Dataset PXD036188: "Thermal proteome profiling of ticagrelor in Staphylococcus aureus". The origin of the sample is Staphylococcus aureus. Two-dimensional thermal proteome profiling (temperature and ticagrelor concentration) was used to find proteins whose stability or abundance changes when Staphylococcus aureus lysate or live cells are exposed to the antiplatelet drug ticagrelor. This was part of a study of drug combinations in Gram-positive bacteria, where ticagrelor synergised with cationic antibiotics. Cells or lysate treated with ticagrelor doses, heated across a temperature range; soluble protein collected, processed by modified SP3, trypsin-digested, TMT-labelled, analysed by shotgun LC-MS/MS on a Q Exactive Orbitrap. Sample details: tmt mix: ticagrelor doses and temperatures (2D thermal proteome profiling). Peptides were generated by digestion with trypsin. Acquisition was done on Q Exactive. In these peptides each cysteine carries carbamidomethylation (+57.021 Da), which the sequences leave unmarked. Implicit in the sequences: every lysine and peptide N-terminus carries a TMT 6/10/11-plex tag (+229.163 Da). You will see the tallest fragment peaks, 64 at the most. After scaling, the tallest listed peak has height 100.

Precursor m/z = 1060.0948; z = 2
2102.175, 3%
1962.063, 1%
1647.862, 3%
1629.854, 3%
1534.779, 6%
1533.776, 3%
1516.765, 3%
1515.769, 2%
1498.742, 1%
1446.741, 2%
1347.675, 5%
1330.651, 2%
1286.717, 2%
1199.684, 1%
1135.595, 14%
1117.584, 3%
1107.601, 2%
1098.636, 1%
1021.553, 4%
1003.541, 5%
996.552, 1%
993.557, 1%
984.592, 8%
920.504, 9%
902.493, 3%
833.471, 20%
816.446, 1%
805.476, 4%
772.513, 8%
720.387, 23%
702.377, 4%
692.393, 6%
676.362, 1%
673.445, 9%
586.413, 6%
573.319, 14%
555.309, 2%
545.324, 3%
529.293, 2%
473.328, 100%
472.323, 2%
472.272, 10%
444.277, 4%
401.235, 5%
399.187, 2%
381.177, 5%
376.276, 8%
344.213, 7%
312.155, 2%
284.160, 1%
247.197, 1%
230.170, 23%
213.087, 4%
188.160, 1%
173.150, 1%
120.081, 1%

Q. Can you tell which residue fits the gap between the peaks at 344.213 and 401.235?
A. A difference of 57.022 is observed; it matches glycine (G), residue mass 57.021.

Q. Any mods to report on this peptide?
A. No modification to report.

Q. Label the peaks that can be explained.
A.
  120.081 F immonium
  213.087 int PD
  230.170 cleaved tag
  312.155 int PDV
  344.213 b(1)
  376.276 y(1)
  399.187 int PDVS
  401.235 b(2)
  444.277 a(3)
  472.272 b(3)
  473.328 y(2)
  545.324 a(4)
  555.309 b(4)-H2O
  573.319 b(4)
  586.413 y(3)
  673.445 y(4)
  692.393 a(5)
  702.377 b(5)-H2O
  720.387 b(5)
  772.513 y(5)
  805.476 a(6)
  816.446 b(6)-NH3
  833.471 b(6)
  902.493 b(7)-H2O
  920.504 b(7)
  984.592 y(7)
  993.557 a(8)
  1003.541 b(8)-H2O
  1021.553 b(8)
  1098.636 y(8)
  1107.601 a(9)
  1117.584 b(9)-H2O
  1135.595 b(9)
  1199.684 y(9)
  1286.717 y(10)
  1330.651 b(11)-NH3
  1347.675 b(11)
  1446.741 b(12)
  1515.769 b(13)-H2O
  1533.776 b(13)

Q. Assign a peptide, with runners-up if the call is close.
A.
* NGATFISTNPDVSIPK - 99%